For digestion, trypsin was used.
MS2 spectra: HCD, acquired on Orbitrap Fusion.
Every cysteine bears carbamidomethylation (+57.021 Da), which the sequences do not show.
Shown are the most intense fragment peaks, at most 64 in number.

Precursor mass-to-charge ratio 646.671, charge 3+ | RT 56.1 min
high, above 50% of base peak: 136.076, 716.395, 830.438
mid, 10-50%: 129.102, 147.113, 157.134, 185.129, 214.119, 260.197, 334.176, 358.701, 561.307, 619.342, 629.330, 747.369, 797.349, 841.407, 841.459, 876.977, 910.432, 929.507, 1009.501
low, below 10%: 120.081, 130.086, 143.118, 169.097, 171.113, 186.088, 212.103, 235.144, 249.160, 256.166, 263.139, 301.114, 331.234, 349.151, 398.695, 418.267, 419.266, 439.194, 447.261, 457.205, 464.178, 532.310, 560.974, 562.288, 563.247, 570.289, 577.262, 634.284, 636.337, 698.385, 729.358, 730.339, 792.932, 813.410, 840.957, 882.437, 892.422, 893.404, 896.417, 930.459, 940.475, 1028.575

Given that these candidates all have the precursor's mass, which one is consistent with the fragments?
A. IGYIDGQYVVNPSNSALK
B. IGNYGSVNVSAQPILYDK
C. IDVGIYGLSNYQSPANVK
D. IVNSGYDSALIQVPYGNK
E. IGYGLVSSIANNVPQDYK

A, IGYIDGQYVVNPSNSALK. Per candidate, the matched b and y ions number 18 for A, 2 for B, 1 for C, 1 for D and 3 for E.

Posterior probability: 99%
Peak annotations: {"716.395": "y7", "136.076": "immonium Y", "830.438": "y8", "929.507": "y9", "157.134": "int(AL-CO)", "910.432": "b8", "185.129": "int(AL)", "747.369": "b7", "358.701": "y7++", "129.102": "y1-H2O", "147.113": "y1", "334.176": "b3", "619.342": "y6", "260.197": "y2", "1009.501": "b9", "214.119": "int(VN)", "301.114": "int(DGQ)", "130.086": "y1-NH3", "464.178": "int(DGQY)", "532.310": "y5", "570.289": "int(PSNSAL)", "562.288": "b5", "212.103": "int(NP)", "1028.575": "y10", "893.404": "b8-NH3", "457.205": "int(PSNSA)", "171.113": "b2", "419.266": "a4", "235.144": "int(YV-CO)", "698.385": "y7-H2O", "892.422": "b8-H2O", "418.267": "y4", "730.339": "b7-NH3", "813.410": "y8-NH3", "729.358": "b7-H2O", "349.151": "int(GQY)", "447.261": "b4", "882.437": "a8", "143.118": "a2", "331.234": "y3", "263.139": "int(YV)", "186.088": "int(GQ)"}